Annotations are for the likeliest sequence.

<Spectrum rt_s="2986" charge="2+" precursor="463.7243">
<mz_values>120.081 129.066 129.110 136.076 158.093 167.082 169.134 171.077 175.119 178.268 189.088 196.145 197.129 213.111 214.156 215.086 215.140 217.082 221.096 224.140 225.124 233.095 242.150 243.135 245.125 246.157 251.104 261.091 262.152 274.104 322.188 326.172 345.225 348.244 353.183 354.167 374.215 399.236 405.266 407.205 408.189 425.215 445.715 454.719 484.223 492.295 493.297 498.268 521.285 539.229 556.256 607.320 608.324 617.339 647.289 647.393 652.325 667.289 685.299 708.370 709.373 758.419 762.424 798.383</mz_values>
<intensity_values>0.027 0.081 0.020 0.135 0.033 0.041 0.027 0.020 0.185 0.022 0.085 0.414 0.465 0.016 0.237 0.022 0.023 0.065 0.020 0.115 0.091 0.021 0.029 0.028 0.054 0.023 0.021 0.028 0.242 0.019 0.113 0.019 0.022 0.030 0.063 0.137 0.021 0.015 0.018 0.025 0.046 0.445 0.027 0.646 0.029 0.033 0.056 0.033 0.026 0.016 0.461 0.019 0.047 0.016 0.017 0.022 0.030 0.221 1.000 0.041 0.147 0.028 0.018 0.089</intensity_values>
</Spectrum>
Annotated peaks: 175.12 y_1 +R | 262.15 y_2 +S | 425.22 y_3 +Y | 556.26 y_4 +M | 685.30 y_5 +E | 798.38 y_6 +I | 242.15 b_2 +QI | 158.09 y_1-NH3 | 245.13 y_2-NH3 | 407.21 y_3-H2O | 408.19 y_3-NH3 | 539.23 y_4-NH3 | 667.29 y_5-H2O | 224.14 b_2-H2O | 225.12 b_2-NH3 | 353.18 b_3-H2O | 354.17 b_3-NH3 | 484.22 b_4-H2O | 647.29 b_5-H2O | 214.16 a_2 | 454.72 p-H2O++ | 215.14 internal IE-CO | 233.10 internal EM-CO | 243.14 internal IE | 251.10 internal YS | 261.09 internal EM | 136.08 immonium Y
Match: QIEMYSR [high]
PTMs: none
Chemical formula: C39H63N11O13S
Precursor error: +1.4 ppm
Explained intensity: 67%
Backbone bonds with an ion: 6 of 6
Protein: Anthranilate synthase (trpE, Q2K5P4)
Residues: 386-392
Residues the ladder does not order: none

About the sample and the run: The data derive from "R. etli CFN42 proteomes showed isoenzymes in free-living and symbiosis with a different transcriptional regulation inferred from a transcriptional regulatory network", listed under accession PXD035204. The sample comes from Rhizobium etli CFN 42. Cells lysed in urea/CHAPS, reduced, alkylated with IAA, ethanol-precipitated, lysines chemically acetylated, trypsin-digested, SDC removed; nano-LC-MS/MS on Orbitrap, MaxQuant label-free identification. Recorded for this sample: strain: CFN42; material: free-living cells; setting: free-living culture; time: 6 h growth; medium: minimal medium with ammonium chloride and succinate. For digestion, trypsin was used. Mass spectrometer LTQ, fragmentation HCD.